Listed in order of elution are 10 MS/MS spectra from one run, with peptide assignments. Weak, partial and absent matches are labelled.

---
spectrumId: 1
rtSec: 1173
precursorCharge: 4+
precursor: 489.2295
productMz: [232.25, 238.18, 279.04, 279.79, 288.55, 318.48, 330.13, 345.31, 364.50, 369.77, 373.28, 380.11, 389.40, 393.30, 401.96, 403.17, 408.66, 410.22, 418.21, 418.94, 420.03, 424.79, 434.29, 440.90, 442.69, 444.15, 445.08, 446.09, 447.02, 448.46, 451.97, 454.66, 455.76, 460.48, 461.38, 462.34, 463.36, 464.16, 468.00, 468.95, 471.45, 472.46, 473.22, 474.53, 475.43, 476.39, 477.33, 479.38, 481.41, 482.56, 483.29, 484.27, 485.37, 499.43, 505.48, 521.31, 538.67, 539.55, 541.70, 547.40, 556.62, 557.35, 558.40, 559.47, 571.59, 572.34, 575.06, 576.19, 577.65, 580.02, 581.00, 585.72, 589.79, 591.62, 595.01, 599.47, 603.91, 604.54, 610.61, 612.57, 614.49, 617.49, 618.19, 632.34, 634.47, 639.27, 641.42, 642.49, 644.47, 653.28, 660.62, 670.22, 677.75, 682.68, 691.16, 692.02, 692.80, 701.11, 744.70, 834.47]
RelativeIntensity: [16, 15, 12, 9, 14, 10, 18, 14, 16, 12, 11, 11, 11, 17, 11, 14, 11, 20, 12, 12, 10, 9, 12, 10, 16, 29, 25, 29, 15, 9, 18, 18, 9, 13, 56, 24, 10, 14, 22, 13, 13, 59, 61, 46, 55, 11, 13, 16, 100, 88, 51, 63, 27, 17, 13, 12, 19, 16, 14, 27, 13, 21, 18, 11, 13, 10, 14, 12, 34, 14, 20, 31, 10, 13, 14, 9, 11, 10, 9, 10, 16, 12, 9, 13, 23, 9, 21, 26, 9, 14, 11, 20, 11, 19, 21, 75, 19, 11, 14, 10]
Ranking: no reliable match

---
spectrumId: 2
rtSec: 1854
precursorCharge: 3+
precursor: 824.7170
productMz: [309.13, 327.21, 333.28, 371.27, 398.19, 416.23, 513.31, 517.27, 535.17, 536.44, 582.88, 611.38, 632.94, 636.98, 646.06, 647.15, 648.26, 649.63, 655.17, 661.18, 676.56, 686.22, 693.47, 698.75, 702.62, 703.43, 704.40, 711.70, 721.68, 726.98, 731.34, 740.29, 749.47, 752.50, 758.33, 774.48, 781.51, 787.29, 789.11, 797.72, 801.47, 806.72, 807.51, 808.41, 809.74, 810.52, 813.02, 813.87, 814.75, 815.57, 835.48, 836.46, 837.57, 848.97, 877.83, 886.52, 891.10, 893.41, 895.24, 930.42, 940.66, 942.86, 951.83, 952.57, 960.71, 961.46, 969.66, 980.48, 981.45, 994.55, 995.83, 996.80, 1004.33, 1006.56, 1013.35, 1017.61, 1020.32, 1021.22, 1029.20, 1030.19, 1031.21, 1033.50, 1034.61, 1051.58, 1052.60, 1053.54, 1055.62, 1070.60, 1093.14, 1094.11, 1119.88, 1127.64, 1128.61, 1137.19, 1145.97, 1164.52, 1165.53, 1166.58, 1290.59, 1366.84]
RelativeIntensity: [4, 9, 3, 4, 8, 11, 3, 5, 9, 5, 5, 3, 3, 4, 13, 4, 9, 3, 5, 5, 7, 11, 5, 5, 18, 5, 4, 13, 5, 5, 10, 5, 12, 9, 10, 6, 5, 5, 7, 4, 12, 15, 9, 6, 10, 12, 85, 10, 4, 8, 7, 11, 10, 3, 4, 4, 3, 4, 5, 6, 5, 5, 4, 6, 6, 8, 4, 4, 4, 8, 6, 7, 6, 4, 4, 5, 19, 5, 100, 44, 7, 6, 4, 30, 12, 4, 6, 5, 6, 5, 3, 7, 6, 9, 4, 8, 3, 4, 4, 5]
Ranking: {"EASGAPTSSKDNYLGGTSTISDN[Deamidated]AK": "high, 95%"}
Assignments: 333.28 y3 | 535.17 y5 | 648.26 y6 | 749.47 y7 | 836.46 y8 | 994.55 y10 | 1051.58 y11 | 1164.52 y12 | 582.88 y12^2 | 886.52 y17^2 | 1029.20 y20^2 | 1093.14 y22^2 | 758.33 y23^3 | 416.23 b5 | 513.31 b6 | 711.70 b14^2 | 1020.32 y20-H2O^2 | 327.21 b4-H2O | 646.06 b13-H2O^2 | 702.62 b14-H2O^2 | 1052.60 y11 M+1 | 1165.53 y12 M+1

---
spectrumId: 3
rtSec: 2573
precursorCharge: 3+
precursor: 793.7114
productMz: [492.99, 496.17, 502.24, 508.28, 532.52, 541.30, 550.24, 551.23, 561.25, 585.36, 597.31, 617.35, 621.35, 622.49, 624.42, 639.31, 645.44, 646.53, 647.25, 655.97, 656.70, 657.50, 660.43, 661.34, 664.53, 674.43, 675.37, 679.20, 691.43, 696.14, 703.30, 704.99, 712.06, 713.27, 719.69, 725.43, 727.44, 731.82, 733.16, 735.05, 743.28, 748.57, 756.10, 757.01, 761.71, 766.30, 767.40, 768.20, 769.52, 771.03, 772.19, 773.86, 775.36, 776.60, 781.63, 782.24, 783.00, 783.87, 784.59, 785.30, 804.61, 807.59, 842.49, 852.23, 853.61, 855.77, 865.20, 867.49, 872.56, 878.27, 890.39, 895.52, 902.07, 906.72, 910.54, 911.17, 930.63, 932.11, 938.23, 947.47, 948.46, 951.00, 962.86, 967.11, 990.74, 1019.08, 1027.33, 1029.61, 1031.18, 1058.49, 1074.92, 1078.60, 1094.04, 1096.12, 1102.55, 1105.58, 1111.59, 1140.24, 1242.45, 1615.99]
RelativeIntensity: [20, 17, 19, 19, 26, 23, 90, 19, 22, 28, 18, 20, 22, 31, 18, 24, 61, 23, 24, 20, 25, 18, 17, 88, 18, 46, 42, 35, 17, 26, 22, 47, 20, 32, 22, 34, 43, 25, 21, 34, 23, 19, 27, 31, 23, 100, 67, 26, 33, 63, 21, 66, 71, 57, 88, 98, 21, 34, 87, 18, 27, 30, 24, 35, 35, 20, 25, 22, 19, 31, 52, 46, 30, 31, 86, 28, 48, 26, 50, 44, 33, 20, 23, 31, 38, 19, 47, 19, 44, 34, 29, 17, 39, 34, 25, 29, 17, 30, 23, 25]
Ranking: {"STMQLLQQQQQEAVSEGSSSGR": "very high, 99%"}
Assignments: 550.24 y6 | 679.20 y7 | 766.30 y8 | 597.31 y12^2 | 661.34 y13^2 | 725.43 y14^2 | 853.61 y16^2 | 1096.12 y20^2 | 561.25 b5 | 674.43 b6 | 930.63 b8 | 1058.49 b9 | 807.59 b14^2 | 1031.18 b19^2 | 551.23 y6 M+1

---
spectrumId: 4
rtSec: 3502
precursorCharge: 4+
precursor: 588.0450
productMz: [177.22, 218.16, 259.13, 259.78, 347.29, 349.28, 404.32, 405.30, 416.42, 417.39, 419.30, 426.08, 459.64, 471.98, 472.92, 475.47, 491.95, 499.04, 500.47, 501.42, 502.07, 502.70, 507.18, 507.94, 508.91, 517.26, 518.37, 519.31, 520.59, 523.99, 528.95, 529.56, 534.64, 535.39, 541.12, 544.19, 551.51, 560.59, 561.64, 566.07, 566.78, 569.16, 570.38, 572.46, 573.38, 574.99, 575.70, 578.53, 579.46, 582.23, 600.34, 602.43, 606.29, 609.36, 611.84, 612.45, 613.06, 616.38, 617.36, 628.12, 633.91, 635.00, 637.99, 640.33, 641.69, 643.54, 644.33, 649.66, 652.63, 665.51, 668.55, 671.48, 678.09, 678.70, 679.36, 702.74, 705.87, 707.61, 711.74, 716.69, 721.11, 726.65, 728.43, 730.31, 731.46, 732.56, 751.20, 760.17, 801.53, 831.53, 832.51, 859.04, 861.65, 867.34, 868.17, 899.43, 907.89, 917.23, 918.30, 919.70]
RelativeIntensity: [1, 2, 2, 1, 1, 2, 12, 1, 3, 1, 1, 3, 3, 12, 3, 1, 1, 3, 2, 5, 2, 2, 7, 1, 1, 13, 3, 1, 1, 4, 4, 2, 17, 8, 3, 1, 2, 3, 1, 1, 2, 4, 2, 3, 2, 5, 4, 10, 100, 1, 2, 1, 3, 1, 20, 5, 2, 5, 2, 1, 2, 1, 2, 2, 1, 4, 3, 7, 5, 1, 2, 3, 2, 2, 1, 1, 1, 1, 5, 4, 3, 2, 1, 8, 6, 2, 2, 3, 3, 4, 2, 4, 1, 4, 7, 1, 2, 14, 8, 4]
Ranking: {"N[Deamidated]GFIQSLKDDPSQSTNVLGEAK": "high, 90%", "NGFIQ[Deamidated]SLKDDPSQSTNVLGEAK": "very low, 5%"}
Assignments, taking the likeliest candidate: 218.16 y2 | 404.32 y4 | 517.26 y5 | 616.38 y6 | 730.31 y7 | 831.53 y8 | 917.23 b17^2 | 405.30 y4 M+1 | 518.37 y5 M+1 | 617.36 y6 M+1 | 832.51 y8 M+1

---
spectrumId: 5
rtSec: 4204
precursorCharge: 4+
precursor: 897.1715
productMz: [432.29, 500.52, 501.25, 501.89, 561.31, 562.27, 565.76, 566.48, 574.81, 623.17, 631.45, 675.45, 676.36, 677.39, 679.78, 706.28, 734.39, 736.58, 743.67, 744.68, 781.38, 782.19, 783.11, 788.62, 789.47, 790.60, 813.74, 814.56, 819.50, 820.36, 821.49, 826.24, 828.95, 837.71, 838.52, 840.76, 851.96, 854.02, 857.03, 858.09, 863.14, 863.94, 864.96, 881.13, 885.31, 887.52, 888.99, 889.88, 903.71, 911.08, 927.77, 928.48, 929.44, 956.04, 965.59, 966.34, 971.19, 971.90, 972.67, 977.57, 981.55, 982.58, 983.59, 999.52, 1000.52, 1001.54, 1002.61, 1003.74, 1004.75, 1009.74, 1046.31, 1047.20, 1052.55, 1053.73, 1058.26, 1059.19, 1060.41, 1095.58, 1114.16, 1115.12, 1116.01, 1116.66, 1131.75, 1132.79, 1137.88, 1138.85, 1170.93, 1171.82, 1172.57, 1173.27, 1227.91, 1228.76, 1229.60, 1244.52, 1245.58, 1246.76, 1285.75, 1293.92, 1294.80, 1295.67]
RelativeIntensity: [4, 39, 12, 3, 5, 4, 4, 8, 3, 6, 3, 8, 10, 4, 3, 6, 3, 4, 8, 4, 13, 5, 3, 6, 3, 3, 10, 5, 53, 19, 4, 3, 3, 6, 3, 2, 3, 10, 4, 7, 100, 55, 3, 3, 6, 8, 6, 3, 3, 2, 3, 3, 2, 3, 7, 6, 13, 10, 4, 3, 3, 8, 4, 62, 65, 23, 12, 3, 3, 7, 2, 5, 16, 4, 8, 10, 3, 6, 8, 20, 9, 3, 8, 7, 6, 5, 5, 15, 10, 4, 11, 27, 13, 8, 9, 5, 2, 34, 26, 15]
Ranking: {"ADAQQN[Deamidated]KFNKDQQSAFYEILNMPNLN[Deamidated]EEQR": "very low, 10%", "ADAQQNKFN[Deamidated]KDQQSAFYEILNMPNLN[Deamidated]EEQR": "very low, 5%", "ADAQQN[Deamidated]KFNKDQQSAFYEILN[Deamidated]MPNLNEEQR": "very low, 5%", "ADAQQN[Deamidated]KFNKDQQSAFYEILNMPN[Deamidated]LNEEQR": "very low, 5%"}
Assignments, taking the likeliest candidate: 432.29 y3 | 561.31 y4 | 676.36 y5 | 1000.52 y8 | 566.48 y9^2 | 1245.58 y10 | 743.67 b19^3 | 781.38 b20^3 | 1227.91 b21^2 | 819.50 b21^3 | 1293.92 b22^2 | 863.14 b22^3 | 971.19 b25^3 | 1052.55 b27^3 | 982.58 y16-H2O^2 or y8-H2O | 677.39 y5 M+1 | 1001.54 y8 M+1 | 1246.76 y10 M+1

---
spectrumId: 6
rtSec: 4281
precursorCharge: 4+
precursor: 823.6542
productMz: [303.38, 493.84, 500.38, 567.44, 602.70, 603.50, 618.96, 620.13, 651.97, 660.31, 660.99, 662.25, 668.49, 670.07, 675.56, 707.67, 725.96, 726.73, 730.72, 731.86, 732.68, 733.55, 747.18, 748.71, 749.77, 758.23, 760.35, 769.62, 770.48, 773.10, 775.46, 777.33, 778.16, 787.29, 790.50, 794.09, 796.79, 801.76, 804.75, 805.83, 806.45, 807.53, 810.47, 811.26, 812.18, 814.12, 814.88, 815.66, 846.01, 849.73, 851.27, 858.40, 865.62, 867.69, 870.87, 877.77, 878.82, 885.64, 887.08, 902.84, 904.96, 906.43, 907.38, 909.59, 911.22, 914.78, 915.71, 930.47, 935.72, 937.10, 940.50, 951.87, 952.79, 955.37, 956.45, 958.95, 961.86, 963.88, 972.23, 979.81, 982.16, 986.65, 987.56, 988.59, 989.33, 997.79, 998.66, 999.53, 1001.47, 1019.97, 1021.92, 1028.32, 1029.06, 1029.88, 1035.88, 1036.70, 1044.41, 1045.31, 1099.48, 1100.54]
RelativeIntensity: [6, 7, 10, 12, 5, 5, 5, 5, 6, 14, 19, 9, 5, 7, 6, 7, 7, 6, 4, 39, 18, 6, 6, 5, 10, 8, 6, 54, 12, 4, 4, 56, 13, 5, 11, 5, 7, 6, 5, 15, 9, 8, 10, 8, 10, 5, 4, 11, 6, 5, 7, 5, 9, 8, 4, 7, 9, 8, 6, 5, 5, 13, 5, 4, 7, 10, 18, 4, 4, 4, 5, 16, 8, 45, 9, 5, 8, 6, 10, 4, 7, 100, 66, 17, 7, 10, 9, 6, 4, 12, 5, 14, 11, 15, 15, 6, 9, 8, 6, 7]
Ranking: {"ADNKFN[Deamidated]KEQQN[Deamidated]AFYEILHLPNLTEEQR": "very low, 25%", "ADN[Deamidated]KFNKEQQN[Deamidated]AFYEILHLPNLTEEQR": "very low, 25%", "ADNKFNKEQQ[Deamidated]N[Deamidated]AFYEILHLPNLTEEQR": "very low, 10%", "ADNKFNKEQ[Deamidated]QN[Deamidated]AFYEILHLPNLTEEQR": "very low, 10%"}
Assignments, taking the likeliest candidate: 662.25 y5 | 775.46 y6 | 986.65 y8 | 951.87 y15^2 | 1044.41 y17^2 | 955.37 y23^3 | 660.31 b11^2 | 915.71 b15^2 | 972.23 b16^2 | 930.47 b8-H2O | 731.86 b18^3 or y12^2 | 769.62 b13^2 or b19^3 | 906.43 b15-H2O^2 or y22^3 | 987.56 y8 M+1

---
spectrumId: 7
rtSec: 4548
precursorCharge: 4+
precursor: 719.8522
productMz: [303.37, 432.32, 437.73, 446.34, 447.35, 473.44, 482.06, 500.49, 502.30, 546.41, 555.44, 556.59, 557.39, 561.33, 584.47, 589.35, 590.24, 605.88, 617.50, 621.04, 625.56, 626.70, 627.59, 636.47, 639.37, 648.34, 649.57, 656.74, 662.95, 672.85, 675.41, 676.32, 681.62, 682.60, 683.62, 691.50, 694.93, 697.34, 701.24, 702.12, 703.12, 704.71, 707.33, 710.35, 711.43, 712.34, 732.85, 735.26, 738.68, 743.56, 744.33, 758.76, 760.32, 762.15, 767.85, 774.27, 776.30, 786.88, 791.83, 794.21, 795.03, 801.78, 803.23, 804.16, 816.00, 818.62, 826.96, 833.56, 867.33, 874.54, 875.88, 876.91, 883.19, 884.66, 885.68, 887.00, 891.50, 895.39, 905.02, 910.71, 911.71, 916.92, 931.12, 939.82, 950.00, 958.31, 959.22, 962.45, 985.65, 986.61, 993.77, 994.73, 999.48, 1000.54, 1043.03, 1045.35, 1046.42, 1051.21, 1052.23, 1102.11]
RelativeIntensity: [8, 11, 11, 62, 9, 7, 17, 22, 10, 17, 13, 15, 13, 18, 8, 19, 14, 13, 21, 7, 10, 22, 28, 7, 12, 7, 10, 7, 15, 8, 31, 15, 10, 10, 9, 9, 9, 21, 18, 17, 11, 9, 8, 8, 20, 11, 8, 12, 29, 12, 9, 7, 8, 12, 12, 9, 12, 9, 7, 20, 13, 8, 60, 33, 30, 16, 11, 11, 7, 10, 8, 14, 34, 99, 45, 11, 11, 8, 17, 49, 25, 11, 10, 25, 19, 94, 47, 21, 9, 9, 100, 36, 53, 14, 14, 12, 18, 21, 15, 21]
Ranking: {"FN[Deamidated]KEQQN[Deamidated]AFYEILHLPNLNEEQR": "low, 60%", "FNKEQ[Deamidated]QN[Deamidated]AFYEILHLPNLNEEQR": "very low, 20%", "FN[Deamidated]KEQQ[Deamidated]NAFYEILHLPNLNEEQR": "very low, 5%"}
Assignments, taking the likeliest candidate: 303.37 y2 | 432.32 y3 | 561.33 y4 | 675.41 y5 | 999.48 y8 | 738.68 y12^2 | 803.23 y13^2 | 884.66 y14^2 | 958.31 y15^2 | 993.77 y16^2 | 1051.21 y17^2 | 910.71 y22^3 | 648.34 b5 | 776.30 b6 | 891.50 b7 | 446.34 b7^2 | 962.45 b8 | 555.44 b9^2 | 883.19 b14^2 | 939.82 b15^2 | 1045.35 b17^2 | 816.00 b20^3 | 672.85 y11-H2O^2 | 502.30 b4-H2O | 701.24 b11^2 or y17^3 | 676.32 y5 M+1 | 1000.54 y8 M+1

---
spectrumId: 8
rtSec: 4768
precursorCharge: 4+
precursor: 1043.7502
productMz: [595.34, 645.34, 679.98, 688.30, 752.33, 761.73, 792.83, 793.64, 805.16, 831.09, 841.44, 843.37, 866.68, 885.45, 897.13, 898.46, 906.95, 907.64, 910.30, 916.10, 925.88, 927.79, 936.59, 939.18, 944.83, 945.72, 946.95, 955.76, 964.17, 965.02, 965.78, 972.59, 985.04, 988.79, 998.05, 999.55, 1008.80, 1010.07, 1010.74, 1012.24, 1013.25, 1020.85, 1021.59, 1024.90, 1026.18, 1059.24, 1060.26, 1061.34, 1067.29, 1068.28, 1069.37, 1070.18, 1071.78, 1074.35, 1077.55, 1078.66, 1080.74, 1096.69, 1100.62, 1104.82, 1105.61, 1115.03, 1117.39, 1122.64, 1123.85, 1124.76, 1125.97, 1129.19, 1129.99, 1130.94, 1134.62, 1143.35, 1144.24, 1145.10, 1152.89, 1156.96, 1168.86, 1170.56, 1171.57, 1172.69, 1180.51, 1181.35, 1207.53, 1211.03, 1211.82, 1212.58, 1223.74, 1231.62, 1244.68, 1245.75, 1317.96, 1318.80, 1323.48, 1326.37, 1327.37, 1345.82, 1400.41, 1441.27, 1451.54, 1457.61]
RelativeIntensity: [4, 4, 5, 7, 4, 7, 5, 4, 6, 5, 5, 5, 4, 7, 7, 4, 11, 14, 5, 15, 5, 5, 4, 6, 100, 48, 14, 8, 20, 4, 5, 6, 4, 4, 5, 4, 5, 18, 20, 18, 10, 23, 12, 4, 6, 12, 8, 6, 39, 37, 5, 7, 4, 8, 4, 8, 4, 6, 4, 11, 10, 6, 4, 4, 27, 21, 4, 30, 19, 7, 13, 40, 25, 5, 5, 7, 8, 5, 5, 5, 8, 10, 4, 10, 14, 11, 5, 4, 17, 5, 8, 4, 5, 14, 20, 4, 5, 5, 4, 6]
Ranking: {"ADNNFNKEQQNAFYEILNMPNLNEEQRN[Deamidated]GFIQSLK": "low, 55%", "ADNNFNKEQQNAFYEILNMPNLNEEQRNGFIQ[Deamidated]SLK": "very low, 10%", "ADNNFNKEQQNAFYEILNMPNLN[Deamidated]EEQRNGFIQSLK": "very low, 10%", "ADNNFNKEQQNAFYEILNMPN[Deamidated]LNEEQRNGFIQSLK": "very low, 10%"}
Assignments, taking the likeliest candidate: 944.83 y16^2 | 1010.07 y17^2 | 1067.29 y18^2 | 1180.51 y20^2 | 1244.68 y21^2 | 1326.37 y22^2 | 964.17 b16^2 | 1020.85 b17^2 | 1143.35 b19^2 | 907.64 y8 or b15^2 | 1123.85 y19^2 or y28^3

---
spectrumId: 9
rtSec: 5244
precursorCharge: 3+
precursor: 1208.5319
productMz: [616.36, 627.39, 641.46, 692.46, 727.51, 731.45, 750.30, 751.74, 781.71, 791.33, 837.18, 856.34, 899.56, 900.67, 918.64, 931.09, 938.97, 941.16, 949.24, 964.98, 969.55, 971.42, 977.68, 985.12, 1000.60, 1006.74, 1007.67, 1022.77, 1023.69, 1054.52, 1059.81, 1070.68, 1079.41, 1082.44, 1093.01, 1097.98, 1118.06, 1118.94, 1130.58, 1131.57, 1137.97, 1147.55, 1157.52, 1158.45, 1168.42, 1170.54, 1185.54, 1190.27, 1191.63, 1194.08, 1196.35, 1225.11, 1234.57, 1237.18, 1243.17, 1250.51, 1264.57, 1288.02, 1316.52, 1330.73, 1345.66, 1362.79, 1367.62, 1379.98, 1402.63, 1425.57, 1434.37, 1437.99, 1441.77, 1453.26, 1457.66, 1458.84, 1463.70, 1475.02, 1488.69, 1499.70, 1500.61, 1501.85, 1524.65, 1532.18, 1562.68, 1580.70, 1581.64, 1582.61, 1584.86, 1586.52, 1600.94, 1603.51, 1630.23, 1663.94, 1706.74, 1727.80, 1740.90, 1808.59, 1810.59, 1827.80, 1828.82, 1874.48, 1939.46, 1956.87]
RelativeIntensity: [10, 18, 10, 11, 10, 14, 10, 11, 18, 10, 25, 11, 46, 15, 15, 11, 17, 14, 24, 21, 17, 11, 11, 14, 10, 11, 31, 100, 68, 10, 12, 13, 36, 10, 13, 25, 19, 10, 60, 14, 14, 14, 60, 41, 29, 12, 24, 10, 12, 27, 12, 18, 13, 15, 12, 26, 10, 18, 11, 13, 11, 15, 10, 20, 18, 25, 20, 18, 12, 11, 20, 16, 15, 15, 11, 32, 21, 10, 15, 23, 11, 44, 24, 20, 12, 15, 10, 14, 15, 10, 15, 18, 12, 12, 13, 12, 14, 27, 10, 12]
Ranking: {"TDADSESDN[Deamidated]SDNNTIFVQGLGEGVSTDQVGEFFK": "low, 55%", "TDADSESDNSDNN[Deamidated]TIFVQGLGEGVSTDQVGEFFK": "very low, 15%", "TDADSESDNSDN[Deamidated]NTIFVQGLGEGVSTDQVGEFFK": "very low, 10%"}
Assignments, taking the likeliest candidate: 627.39 y5 | 969.55 y8 | 1070.68 y9 | 1157.52 y10 | 1499.70 y14 | 899.56 y17^2 | 949.24 y18^2 | 1022.77 y19^2 | 1079.41 y20^2 | 1580.70 b15 | 1727.80 b16 | 1006.74 b19^2 | 1562.68 b15-H2O | 1158.45 y10 M+1 | 1500.61 y14 M+1 | 1581.64 b15 M+1

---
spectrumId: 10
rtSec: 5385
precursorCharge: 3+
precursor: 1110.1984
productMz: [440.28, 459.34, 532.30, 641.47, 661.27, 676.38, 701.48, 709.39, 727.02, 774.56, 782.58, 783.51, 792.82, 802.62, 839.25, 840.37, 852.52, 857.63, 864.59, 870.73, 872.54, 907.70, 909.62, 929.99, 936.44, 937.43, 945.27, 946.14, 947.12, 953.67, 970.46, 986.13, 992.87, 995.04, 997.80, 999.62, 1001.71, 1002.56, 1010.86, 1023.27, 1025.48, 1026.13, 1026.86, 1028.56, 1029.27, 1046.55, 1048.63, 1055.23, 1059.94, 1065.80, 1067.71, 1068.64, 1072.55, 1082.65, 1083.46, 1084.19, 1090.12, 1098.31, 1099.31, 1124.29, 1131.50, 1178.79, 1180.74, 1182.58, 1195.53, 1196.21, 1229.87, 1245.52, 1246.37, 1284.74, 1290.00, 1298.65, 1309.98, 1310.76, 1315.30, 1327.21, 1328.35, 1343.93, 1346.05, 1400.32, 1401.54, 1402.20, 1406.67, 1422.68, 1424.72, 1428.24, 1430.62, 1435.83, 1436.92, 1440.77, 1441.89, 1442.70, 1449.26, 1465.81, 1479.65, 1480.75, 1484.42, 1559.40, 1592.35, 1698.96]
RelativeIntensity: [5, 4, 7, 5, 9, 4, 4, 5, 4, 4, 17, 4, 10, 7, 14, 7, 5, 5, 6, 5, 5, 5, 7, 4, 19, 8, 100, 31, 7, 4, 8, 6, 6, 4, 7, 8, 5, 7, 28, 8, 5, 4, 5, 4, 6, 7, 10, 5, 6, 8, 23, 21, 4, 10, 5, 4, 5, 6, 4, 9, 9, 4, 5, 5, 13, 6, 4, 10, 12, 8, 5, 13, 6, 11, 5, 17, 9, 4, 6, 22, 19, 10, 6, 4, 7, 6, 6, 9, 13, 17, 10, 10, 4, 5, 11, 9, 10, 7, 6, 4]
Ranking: {"DQQSAFYEILNMPN[Deamidated]LNEEQRN[Deamidated]GFIQSLK": "low, 40%", "DQQSAFYEILNMPNLNEEQ[Deamidated]RN[Deamidated]GFIQSLK": "very low, 30%", "DQQSAFYEILNMPNLN[Deamidated]EEQRN[Deamidated]GFIQSLK": "very low, 20%"}
Assignments, taking the likeliest candidate: 792.82 y7 | 907.70 y8 | 661.27 y11^2 | 782.58 y13^2 | 839.25 y14^2 | 945.27 y16^2 | 1010.86 y17^2 | 1067.71 y18^2 | 1124.29 y19^2 | 1180.74 y20^2 | 1245.52 y21^2 | 1400.32 y23^2 | 1435.83 y24^2 | 1479.65 y25^2 | 459.34 b4 | 1082.65 b9 | 1195.53 b10 | 1440.77 b12 | 774.56 y7-H2O | 1083.46 b9 M+1 | 1441.89 b12 M+1

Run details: Species: Homo sapiens. Sample conditions: material: breast cancer cell line chromatin; extract: chromatin immunoprecipitation (RIME). The digestion used trypsin. Data were collected with CID fragmentation on LTQ Orbitrap Velos. Low-resolution MS/MS; allow 0.5 m/z on fragment masses.